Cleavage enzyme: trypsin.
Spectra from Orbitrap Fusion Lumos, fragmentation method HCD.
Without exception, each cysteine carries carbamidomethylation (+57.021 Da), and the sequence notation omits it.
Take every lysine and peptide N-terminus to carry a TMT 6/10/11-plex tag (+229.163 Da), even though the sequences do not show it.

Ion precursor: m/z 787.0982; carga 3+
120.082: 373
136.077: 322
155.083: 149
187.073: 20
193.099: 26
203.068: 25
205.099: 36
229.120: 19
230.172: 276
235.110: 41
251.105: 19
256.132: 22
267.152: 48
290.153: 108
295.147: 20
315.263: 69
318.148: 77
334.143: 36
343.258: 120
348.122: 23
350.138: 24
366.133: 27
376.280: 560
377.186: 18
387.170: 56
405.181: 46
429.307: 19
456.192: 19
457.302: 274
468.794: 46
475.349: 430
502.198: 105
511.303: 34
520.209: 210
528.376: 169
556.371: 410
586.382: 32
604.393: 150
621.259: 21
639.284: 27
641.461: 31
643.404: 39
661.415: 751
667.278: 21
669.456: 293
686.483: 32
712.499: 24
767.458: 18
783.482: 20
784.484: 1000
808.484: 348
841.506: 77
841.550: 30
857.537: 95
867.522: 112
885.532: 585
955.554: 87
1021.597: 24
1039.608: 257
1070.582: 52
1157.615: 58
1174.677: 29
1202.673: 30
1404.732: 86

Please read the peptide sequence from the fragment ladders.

Precursor record: m/z 787.0982 | charge 3+ | neutral mass 2358.273 Da.

y ions in order from the C-terminus, measured from water plus a proton (19.018):
y1 376.280: +357.262 = K(+229.16)
y2 475.349: +99.069 = V
y3 604.393: +129.044 = E
y4 661.415: +57.022 = G
y5 808.484: +147.069 = F
y6 955.554: +147.070 = F
y7 1070.582: +115.028 = D
y8 1157.615: +87.033 = S
From the last y ion up to MH+: 1201.67 = a gap, left open

b ladder from the N-terminus, baseline proton = 1.007:
b1 343.258: +342.251 = L/I with the terminal +229.16
b2 457.302: +114.044 = N
b3 556.371: +99.069 = V
b4 669.456: +113.085 = L/I
b5 784.484: +115.028 = D
b6 885.532: +101.048 = T
b8 1039.608: +154.076 = a gap that could be G + P
b9 1202.673: +163.065 = Y
b11 1404.732: +202.059 = a gap that could be A + M, or D + S

Putting the steps together: LNVLDT<gap 154.076>YSDFFGEVK. This is not a full sequence. Read L as L or I.

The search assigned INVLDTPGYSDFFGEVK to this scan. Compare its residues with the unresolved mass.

The gap of 154.076 is PG, calculated 154.074.
Peptide mass: 2358.251 Da (calculated).

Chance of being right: 99%
Peak annotations: 120.082 immonium F, 136.077 immonium Y, 155.083 PG internal, 187.073 GE internal, 203.068 SD internal, 205.099 FG internal, 229.120 LD internal, 230.172 cleaved tag, 251.105 YS internal, 256.132 TPG internal, 267.152 FF-CO internal, 295.147 FF internal, 315.263 a1, 318.148 PGY internal, 334.143 FGE internal, 343.258 b1, 348.122 YSD-H2O internal, 350.138 SDF internal, 366.133 YSD internal, 376.280 y1, 405.181 PGYS internal, 429.307 a2, 457.302 b2, 475.349 y2, 520.209 PGYSD internal, 528.376 a3, 556.371 b3, 586.382 y3-H2O, 604.393 y3, 641.461 a4, 643.404 y4-H2O, 661.415 y4, 667.278 PGYSDF internal, 669.456 b4, 767.458 b5-NH3, 784.484 b5, 808.484 y5, 857.537 a6, 867.522 b6-H2O, 885.532 b6, 955.554 y6, 1021.597 b8-H2O, 1039.608 b8, 1070.582 y7, 1157.615 y8, 1174.677 a9, 1202.673 b9, 1404.732 b11